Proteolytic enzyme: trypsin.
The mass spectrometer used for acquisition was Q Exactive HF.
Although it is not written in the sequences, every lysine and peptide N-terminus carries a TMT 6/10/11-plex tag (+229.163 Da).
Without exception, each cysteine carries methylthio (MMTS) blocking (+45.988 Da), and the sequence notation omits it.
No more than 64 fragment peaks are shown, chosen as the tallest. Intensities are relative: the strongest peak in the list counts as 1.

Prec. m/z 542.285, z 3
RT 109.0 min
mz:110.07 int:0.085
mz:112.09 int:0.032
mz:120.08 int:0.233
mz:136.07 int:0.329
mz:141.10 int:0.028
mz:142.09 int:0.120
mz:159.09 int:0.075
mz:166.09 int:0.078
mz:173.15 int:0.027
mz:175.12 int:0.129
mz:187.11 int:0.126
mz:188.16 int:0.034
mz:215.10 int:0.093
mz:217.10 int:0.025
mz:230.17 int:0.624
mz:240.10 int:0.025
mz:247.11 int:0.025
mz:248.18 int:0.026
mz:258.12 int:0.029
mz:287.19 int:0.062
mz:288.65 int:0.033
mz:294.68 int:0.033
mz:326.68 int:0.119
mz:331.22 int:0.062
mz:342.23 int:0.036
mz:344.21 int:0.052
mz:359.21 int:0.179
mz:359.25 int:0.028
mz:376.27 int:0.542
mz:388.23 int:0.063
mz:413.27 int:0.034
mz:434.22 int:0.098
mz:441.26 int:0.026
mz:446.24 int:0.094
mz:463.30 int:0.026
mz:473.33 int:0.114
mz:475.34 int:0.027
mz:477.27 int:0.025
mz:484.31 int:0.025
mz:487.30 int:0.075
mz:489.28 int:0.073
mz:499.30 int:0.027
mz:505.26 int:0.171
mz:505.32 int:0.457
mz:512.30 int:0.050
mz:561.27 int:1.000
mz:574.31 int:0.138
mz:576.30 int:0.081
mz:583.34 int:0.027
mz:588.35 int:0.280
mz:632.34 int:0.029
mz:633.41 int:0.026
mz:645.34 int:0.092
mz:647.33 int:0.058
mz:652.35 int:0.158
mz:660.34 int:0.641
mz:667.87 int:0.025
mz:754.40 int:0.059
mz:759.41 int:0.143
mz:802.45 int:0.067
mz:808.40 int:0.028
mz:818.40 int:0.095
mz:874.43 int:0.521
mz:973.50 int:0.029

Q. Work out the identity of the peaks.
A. 376.27 [y1], 505.32 [y2], 652.35 [y3], 326.68 [y3²⁺], 359.21 [b1], 446.24 [b2], 561.27 [b3], 660.34 [b4], 759.41 [b5], 874.43 [b6], 973.50 [b7], 359.25 [y1-NH3], 487.30 [y2-H2O], 588.35 [y3-CH4SO], 294.68 [y3-CH4SO²⁺], 802.45 [y5-CH4SO], 331.22 [a1], 632.34 [a4], 187.11 [internal-DV-CO], 215.10 [internal-DV], 247.11 [internal-VM[Oxidation]], 230.17 [whole tag]

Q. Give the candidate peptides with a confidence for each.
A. ESDVVDVM[Oxidation]EK
Estimated confidence: confident

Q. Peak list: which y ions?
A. y1, y2 and y3.

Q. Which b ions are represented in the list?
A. b1, b2, b3, b4, b5, b6 and b7.